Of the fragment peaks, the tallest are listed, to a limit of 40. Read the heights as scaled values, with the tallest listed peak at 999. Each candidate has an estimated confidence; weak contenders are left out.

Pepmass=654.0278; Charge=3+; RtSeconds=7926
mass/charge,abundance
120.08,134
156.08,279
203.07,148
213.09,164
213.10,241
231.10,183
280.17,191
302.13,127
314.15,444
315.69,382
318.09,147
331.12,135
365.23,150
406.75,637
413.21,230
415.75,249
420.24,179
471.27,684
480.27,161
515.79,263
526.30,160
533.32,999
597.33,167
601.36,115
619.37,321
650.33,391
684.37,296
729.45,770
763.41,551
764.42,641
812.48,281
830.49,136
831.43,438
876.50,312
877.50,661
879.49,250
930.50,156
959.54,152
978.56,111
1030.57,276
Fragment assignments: 533.32 b2; 729.45 b4; 314.15 y3; 831.43 y8; 684.37 y7; 812.48 b5-H2O; 156.08 y1; 1030.57 b7; 213.10 y2; 413.21 y4; 231.10 internal TE; 420.24 b1; 597.33 y6; 213.09 internal TE-H2O; 526.30 y5; 930.50 y9; 959.54 b6; 830.49 b5; 120.08 immonium F; 302.13 internal TEA
Assignment: [TMTpro]-DLPVTEAVFSALVTGH - 99%
Error: -1.1 ppm
Backbone bonds with an ion: 14 of 15
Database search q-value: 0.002
Protein match: Leucine-rich PPR motif-containing protein, mitochondrial (LRPPRC, P42704)
Protein positions: 227-242
Observed mass: 1959.062 Da
Termini: one end was not made by the enzyme

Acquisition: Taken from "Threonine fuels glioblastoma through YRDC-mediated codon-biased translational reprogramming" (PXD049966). Sample source (organism): Homo sapiens. Sample details: strain: GSC456; material: glioblastoma stem cells; health: glioblastoma; fraction: 04. Digested with trypsin. The instrument was Orbitrap Fusion Lumos, and the fragmentation method was HCD.